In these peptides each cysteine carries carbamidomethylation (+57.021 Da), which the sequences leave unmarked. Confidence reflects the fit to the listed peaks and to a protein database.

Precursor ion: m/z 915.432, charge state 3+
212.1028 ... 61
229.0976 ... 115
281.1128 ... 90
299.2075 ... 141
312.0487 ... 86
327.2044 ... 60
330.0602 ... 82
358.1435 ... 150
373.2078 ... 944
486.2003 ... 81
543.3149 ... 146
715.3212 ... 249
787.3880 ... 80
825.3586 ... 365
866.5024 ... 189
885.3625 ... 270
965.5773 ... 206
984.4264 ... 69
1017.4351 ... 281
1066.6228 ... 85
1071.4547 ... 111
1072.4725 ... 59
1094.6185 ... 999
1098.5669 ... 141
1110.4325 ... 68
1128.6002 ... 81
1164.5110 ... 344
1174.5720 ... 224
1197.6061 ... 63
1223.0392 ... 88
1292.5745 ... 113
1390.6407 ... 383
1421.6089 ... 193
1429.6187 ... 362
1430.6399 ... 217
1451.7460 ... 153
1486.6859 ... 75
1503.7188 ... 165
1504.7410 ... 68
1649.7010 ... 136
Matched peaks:
  373.21 y3 +PEK
  543.31 y5 +GL
  787.39 y7 +ED
  1017.44 y9 +DD
  1164.51 y10 +F
  1292.57 y11 +Q
  1421.61 y12 +E
  1649.70 y14 +PM
  825.36 y14++
  866.50 b8
  965.58 b9 +V
  1094.62 b10 +E
  1451.75 b13 +PME
  1066.62 a10
  358.14 int. EPM
  486.20 int. PMEQ
Proposed peptides: {"TTTPRPVIVEPMEQFDDEDGLPEK isolated at M+1": "90%"}
Matched intensity: 57%
Protein match: Paraspeckle component 1 (PSPC1, Q8WXF1)
Protein's organism: Homo sapiens
Residues whose order the peaks leave open: T1-I8, P11-M12, E18-D19, G20-L21, P22-K24

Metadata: Organism: Homo sapiens. Conditions of this sample: material: cell lysate tryptic digest; method: 1D RP UHPLC-MS/MS, 180 min gradient. Precursors were fragmented using HCD.